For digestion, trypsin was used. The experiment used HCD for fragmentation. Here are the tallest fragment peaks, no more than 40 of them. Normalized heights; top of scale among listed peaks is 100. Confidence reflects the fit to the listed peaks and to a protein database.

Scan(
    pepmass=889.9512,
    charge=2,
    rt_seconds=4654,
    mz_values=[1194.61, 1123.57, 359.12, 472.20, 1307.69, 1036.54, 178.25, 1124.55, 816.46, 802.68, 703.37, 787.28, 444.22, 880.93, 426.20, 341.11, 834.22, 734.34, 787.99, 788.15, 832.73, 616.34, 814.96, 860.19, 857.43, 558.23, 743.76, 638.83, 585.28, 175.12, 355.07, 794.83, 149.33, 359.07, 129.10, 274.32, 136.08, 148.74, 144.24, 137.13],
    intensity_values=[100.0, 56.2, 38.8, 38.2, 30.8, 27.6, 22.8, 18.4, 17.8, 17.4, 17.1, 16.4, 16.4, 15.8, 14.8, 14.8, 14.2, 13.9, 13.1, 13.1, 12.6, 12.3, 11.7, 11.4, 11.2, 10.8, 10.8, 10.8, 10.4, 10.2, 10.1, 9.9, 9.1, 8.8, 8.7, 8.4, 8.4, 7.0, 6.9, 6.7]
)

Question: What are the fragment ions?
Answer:
175.12  y1
616.34  y5
703.37  y6
816.46  y7
1036.54  y9
1123.57  y10
1194.61  y11
1307.69  y12
359.12  b3
472.20  b4
585.28  b5
341.11  b3-H2O
880.93  precursor-H2O^2
136.08  imm Y

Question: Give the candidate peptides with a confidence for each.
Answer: EDNLIASGYLSPEKSR (prob. 0.99)